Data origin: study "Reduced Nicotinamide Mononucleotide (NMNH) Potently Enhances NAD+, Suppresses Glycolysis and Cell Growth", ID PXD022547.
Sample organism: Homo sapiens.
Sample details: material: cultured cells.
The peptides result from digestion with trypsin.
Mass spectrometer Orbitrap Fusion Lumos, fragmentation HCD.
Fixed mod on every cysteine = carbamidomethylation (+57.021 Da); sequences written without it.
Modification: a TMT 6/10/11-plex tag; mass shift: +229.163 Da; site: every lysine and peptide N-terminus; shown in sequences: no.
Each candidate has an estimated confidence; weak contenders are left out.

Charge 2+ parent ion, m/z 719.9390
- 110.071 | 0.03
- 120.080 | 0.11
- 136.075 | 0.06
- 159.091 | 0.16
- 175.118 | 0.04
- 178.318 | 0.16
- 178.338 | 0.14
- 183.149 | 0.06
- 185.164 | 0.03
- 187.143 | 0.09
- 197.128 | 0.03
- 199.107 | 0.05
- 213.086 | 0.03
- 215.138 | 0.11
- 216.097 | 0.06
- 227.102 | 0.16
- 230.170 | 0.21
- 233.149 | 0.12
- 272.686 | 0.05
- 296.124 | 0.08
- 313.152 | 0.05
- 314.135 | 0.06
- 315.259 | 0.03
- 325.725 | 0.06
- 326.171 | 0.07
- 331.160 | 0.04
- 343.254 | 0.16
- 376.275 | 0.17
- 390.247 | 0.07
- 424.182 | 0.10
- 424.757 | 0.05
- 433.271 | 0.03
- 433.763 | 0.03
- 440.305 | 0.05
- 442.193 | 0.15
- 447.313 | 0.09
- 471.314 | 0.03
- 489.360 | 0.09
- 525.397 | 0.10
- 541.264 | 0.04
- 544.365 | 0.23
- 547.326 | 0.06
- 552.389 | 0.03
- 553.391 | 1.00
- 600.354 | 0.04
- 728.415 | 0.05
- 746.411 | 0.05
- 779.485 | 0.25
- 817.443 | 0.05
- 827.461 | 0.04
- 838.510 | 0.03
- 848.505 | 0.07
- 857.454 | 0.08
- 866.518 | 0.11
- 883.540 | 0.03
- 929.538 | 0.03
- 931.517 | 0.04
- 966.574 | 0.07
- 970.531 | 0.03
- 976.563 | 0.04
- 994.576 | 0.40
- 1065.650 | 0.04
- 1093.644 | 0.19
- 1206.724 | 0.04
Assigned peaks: y2 +TI = 233.149, b1 +L = 343.254, b2 +P = 440.305, b3 +I = 553.391, b5 +PE = 779.485, b6 +S = 866.518, b7 +Q = 994.576, b8 +V = 1093.644, b9 +I = 1206.724, y2-18 = 215.138, b6-18 = 848.505, b7-18 = 976.563, a1 = 315.259, a3 = 525.397, a8 = 1065.650, PE-28 internal = 199.107, SQ internal = 216.097, PE internal = 227.102, PES-18 internal = 296.124, PES internal = 314.135, PESQ internal = 442.193, PESQV internal = 541.264, whole tag = 230.170
Candidates:
1. LPIPESQVITI - 99%
Precursor mass error: -0.8 ppm; Explained intensity: 56%; Backbone bonds with an ion: 8 of 10; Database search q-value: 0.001; Protein match: 6-phosphogluconolactonase (PGLS, O95336); Location: 103-113; Organism: Homo sapiens; Measured neutral mass: 1437.863 Da; Cleavage: one end was not made by the enzyme; Residues whose order the peaks leave open: P4-E5, T10-I11